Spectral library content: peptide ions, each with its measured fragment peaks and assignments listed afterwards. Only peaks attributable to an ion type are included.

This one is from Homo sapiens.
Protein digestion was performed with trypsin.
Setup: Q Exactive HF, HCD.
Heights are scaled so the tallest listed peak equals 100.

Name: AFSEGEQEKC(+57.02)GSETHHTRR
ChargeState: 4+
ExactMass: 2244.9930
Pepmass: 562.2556
mass_to_charge: [175.119, 189.089, 191.118, 217.082, 219.112, 540.768, 604.611, 620.784, 647.631, 676.637, 684.831, 749.351, 813.384, 813.884, 906.410, 906.914]
ab: [18, 12, 95, 16, 19, 11, 56, 16, 17, 100, 22, 25, 13, 17, 22, 29]
ann: ["y(1)", "internal SE-CO", "a(2)", "internal SE", "b(2)", "y(9)++", "y(15)+++", "y(10)++", "y(16)+++", "y(17)+++", "y(11)++", "y(12)++", "y(13)++", "y(13)++ 13C", "y(15)++", "y(15)++ 13C"]
Confidence: high, 99%